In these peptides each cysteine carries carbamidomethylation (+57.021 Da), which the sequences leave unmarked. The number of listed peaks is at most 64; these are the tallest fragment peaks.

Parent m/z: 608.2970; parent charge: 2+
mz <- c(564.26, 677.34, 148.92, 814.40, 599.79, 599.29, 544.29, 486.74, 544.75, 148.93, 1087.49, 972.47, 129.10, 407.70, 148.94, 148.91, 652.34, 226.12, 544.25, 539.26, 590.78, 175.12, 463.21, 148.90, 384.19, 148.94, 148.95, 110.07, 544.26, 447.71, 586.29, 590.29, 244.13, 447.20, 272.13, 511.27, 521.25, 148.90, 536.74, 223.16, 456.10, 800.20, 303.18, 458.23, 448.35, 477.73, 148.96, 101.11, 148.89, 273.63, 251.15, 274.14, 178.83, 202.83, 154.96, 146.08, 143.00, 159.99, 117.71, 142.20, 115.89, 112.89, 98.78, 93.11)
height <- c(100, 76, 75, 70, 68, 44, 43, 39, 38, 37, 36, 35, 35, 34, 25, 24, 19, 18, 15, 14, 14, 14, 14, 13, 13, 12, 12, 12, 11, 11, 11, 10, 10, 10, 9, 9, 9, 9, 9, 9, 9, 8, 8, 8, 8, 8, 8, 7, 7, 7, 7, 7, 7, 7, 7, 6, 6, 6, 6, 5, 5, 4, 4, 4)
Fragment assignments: 101.11 a1; 110.07 H immonium; 175.12 y1; 223.16 HI-CO internal; 226.12 b2-H2O; 244.13 b2; 251.15 HI internal; 303.18 y2; 384.19 b4-H2O; 407.70 y6++; 458.23 y7++; 463.21 y3; 477.73 y8-H2O++; 486.74 y8++; 511.27 a5; 521.25 b9++; 539.26 b5; 544.26 y9++; 564.26 y4; 599.29 prec-H2O++; 652.34 b6; 677.34 y5; 814.40 y6; 972.47 y8; 1087.49 y9
Proposed peptides: {"KDGTHITCQR": 0.99}
Modifications: only the fixed ones
Molecular formula: C48H82N18O17S
Theoretical neutral mass: 1214.5826 Da
Explained intensity: 51%
Backbone bonds with an ion: 9 of 9
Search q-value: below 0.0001
Residues whose order the peaks leave open: none

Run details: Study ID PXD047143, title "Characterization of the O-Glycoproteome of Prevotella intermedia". Taxonomy: Prevotella intermedia ATCC 25611 = DSM 20706. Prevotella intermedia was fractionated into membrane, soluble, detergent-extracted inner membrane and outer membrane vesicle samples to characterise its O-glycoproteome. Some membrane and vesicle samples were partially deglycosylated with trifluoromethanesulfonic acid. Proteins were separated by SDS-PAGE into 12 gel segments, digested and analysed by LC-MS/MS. Sample conditions: strain: ATCC 25611. The digestion used trypsin. These spectra were measured on Orbitrap Fusion Lumos.